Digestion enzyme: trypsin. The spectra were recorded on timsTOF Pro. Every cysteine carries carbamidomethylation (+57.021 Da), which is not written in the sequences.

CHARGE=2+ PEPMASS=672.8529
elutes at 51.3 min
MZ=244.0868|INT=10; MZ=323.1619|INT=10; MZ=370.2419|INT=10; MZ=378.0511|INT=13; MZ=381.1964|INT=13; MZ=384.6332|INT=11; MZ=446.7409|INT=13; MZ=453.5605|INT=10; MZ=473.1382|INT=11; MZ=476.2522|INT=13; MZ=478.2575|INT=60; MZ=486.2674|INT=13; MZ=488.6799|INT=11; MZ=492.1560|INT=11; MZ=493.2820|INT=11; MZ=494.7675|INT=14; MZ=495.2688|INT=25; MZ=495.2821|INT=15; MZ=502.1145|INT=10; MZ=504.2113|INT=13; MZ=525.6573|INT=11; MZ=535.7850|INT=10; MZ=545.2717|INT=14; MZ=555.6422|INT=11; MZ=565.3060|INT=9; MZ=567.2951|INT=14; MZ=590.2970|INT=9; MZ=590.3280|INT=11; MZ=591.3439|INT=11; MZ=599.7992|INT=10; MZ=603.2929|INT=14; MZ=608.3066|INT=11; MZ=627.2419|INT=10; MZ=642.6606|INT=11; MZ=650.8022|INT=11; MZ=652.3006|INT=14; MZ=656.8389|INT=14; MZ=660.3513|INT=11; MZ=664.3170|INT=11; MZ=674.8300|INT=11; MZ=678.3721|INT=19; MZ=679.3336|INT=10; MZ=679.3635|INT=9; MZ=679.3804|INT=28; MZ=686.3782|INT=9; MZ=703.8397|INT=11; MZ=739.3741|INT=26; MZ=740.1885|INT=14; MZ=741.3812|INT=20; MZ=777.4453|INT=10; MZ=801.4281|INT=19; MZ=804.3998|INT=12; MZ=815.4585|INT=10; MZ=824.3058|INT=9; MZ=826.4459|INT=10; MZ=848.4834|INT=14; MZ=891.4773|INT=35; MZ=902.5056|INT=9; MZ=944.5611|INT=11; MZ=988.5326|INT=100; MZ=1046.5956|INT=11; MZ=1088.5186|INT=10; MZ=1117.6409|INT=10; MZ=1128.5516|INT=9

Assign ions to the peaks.
244.0868 = b2, 478.2575 = y4, 486.2674 = y9-NH3^2, 494.7675 = y9^2, 591.3439 = y5, 660.3513 = y6-H2O, 678.3721 = y6, 777.4453 = y7, 891.4773 = y8, 988.5326 = y9

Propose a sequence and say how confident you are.
ENLPNVSLPSFK
How sure: 0.99